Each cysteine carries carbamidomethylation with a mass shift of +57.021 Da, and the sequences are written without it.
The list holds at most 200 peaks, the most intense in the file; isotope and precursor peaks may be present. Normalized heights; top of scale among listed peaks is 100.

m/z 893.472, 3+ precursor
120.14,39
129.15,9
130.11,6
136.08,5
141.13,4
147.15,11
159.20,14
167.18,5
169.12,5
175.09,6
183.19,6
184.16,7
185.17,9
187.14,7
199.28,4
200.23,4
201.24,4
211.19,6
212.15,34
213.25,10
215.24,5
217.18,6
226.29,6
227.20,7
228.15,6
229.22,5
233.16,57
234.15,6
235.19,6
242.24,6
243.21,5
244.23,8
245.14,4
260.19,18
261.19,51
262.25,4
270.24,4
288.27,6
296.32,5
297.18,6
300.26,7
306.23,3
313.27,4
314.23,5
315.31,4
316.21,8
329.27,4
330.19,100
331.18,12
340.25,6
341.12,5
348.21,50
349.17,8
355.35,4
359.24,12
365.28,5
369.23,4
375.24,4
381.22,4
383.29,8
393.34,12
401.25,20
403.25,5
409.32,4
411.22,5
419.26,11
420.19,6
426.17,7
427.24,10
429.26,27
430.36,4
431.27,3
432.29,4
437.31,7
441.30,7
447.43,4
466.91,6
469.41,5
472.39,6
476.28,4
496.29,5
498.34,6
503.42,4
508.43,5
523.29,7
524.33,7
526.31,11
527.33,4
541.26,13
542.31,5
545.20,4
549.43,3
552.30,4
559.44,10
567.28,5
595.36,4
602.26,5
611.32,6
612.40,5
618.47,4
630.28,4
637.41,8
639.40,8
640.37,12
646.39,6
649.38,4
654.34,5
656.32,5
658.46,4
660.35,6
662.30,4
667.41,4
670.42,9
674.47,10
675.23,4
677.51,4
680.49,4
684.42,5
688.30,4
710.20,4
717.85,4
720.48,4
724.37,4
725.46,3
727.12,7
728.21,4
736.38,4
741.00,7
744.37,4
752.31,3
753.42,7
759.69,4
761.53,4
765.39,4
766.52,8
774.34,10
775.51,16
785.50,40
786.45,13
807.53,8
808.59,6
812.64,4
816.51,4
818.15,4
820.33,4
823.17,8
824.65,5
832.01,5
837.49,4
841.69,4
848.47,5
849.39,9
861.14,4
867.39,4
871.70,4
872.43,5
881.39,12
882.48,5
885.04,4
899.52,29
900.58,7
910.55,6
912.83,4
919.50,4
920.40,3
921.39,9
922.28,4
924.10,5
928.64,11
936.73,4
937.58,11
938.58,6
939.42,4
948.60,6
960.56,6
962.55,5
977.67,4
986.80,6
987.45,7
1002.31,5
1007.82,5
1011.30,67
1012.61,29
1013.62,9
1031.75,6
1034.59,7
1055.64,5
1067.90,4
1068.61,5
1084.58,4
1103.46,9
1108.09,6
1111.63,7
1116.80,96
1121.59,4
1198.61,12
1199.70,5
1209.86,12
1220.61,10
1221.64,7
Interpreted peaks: none
Putative peptide: unidentified
Observed mass: 2677.394 Da

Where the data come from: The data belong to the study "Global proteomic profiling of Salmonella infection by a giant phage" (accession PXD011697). Sample details: organism: Salmonella enterica serovar Typhimurium; material: cells; medium: M9CA medium with glucose. The protein sample was treated with trypsin for digestion. Instrument for these spectra: Orbitrap Fusion Lumos. MS2 resolution: low (0.5 m/z tolerance).